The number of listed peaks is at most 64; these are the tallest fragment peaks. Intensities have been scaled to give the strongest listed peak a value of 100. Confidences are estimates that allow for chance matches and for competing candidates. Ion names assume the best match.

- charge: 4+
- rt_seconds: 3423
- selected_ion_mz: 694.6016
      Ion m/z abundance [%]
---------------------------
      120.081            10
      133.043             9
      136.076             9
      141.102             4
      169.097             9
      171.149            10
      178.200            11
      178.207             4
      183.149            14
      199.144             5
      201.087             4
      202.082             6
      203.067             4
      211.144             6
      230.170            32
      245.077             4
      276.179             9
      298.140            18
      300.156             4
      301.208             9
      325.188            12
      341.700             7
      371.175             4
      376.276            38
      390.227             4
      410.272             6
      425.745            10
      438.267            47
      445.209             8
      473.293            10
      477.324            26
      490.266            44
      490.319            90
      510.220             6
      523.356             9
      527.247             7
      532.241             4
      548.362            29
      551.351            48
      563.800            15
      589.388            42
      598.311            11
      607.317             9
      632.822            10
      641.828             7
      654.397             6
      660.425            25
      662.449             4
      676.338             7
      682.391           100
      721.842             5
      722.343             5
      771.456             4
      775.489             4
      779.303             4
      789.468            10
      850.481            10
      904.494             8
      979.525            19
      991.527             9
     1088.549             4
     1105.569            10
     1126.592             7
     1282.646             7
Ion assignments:
b4: 682.391
y2: 490.319
b3: 551.351
b2: 438.267
b7++: 490.266
y3: 589.388
y1: 376.276
cleaved tag: 230.170
y4: 660.425
b7: 979.525
PAE internal: 298.140
b8++: 563.800
PL-CO internal: 183.149
PLN internal: 325.188
b9-H2O++: 598.311
b6: 850.481
y8: 1105.569
F immonium: 120.081
y5: 789.468
y2-NH3: 473.293
b6++: 425.745
C(cam) immonium: 133.043
a3: 523.356
y7: 991.527
b3++: 276.179
b1: 301.208
b9++: 607.317
PA internal: 169.097
y6: 904.494
PAEF internal: 445.209
b4++: 341.700
b10-H2O++: 641.828
b8: 1126.592
b10-H2O: 1282.646
PLNSD internal: 527.247
a2: 410.272
PL internal: 211.144
NS internal: 202.082
a4: 654.397
b11-H2O++ 13C: 722.343
b11-H2O++: 721.842
y8-NH3: 1088.549
b5++: 390.227
y5-H2O: 771.456
C[Carbamidomethyl]PL internal: 371.175
DE internal: 245.077
AE internal: 201.087
PA-CO internal: 141.102
SD internal: 203.067
PAEFS internal: 532.241
EAV internal: 300.156
Putative peptide: [TMT6plex]-AHIMPAEFSSC[Carbamidomethyl]PLNSDEAVNK[TMT6plex]
Confidence: confident, 99%
Mass error: -0.0 ppm | Share of listed intensity explained: 86%

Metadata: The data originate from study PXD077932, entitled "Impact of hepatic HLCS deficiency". The sample originates from Mus musculus. Experimental condition: run type: fraction series; material: liver; genotype: Hlcs floxed; time: 24 h fasted; tmt mix: eGFP-injected control and iCre-injected Hlcs liver knockout; fraction: 3. Protease for the digest: trypsin. Instrument: Orbitrap Fusion Lumos, HCD.